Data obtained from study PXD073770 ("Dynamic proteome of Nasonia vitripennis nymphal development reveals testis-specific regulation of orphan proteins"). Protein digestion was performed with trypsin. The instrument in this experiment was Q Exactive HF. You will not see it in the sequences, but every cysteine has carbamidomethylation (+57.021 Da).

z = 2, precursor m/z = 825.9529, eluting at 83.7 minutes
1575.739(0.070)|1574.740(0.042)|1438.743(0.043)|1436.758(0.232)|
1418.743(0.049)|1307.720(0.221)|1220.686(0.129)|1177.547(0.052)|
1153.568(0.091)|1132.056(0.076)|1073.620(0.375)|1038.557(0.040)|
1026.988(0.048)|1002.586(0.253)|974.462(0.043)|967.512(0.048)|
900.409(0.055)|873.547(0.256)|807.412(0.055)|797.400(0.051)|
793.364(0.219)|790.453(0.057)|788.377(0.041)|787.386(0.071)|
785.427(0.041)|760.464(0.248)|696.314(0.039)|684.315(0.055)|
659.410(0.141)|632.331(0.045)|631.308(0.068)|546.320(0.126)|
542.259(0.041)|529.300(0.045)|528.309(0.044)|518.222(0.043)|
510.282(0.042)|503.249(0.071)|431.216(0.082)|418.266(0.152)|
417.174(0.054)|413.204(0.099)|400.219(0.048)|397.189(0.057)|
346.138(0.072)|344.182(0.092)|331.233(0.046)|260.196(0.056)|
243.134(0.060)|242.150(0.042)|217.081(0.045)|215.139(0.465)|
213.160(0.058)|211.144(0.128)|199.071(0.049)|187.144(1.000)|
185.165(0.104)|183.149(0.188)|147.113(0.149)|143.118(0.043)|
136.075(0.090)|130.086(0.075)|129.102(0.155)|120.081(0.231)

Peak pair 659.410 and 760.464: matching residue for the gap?
gap=101.054; residue=threonine (T); residue mass=101.048

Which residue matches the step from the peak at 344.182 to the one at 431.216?
The residue mass of serine (S) is 87.032, which matches the gap of 87.034.

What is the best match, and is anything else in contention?
1. TIESFAELTLQSAIK, probability 0.99

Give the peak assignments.
187.144 [a(2)], 215.139 [b(2)], 1073.620 [y(10)], 873.547 [y(8)], 1002.586 [y(9)], 760.464 [y(7)], 1436.758 [y(13)], 120.081 [imm. F], 1307.720 [y(12)], 129.102 [y(1)-H2O], 418.266 [y(4)], 147.113 [y(1)], 659.410 [y(6)], 1220.686 [y(11)], 546.320 [y(5)], 413.204 [b(4)-H2O], 344.182 [b(3)], 431.216 [b(4)], 130.086 [y(1)-NH3], 631.308 [b(6)-H2O], 243.134 [internal IE], 260.196 [y(2)], 1418.743 [y(13)-H2O], 199.071 [internal ES-H2O], 331.233 [y(3)], 217.081 [internal ES], 529.300 [y(5)-NH3], 528.309 [y(5)-H2O], 242.150 [internal LQ]
Looks chimeric with: ISQAVDAGIIFSTDSK (2+, m/z 826.43): 400.219 [b(4)], 684.315 [y(6)], 797.400 [y(7)], 967.512 [y(9)], 1153.568 [y(11)]